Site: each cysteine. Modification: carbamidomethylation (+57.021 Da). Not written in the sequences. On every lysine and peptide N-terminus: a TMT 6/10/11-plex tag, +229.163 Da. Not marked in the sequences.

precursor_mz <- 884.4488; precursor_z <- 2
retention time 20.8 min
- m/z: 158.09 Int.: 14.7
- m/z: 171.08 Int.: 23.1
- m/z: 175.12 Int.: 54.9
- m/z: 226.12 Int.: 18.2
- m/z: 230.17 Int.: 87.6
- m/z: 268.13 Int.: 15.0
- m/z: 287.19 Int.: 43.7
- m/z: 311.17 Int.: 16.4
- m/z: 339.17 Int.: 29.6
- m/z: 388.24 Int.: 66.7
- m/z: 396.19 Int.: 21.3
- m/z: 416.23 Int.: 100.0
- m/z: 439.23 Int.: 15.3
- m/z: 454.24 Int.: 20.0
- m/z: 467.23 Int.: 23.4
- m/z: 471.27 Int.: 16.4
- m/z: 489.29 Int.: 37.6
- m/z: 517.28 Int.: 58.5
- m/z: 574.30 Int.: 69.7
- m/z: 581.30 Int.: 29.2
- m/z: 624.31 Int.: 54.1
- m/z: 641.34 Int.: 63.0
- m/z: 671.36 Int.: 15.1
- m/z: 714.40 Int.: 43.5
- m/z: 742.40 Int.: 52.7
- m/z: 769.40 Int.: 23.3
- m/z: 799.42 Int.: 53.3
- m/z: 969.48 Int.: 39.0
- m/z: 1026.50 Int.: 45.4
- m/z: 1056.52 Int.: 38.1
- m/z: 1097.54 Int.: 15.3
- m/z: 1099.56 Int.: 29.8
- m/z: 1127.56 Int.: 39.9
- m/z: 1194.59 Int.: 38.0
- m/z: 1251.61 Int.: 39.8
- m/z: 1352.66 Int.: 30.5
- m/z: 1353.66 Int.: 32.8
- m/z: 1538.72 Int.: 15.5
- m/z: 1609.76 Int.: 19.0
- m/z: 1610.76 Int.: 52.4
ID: GETGPAGP(+15.99)SGAP(+15.99)GPAGAR
Probability correct: 75%
Alternative assignments: another sequence or form, 25%
Annotated peaks:
175.12 y1
471.27 y5
641.34 y7
769.40 y9
969.48 y11
1026.50 y12
1097.54 y13
1194.59 y14
1251.61 y15
1352.66 y16
287.19 b1
416.23 b2
517.28 b3
574.30 b4
671.36 b5
742.40 b6
799.42 b7
1056.52 b10
1127.56 b11
158.09 y1-NH3
454.24 y5-NH3
624.31 y7-NH3
388.24 a2
489.29 a3
714.40 a6
1099.56 a11
171.08 internal GP(+15.99)
226.12 internal GPA
268.13 internal P(+15.99)GP
339.17 internal PAGP(+15.99)
396.19 internal P(+15.99)GPAG
467.23 internal P(+15.99)GPAGA
230.17 intact tag
1353.66 y16 M+1

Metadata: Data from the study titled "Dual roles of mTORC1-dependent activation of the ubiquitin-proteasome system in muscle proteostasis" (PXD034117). The sample material stems from Mus musculus. The sample: material: skeletal muscle. The sample was digested using trypsin. Spectra from Q Exactive HF.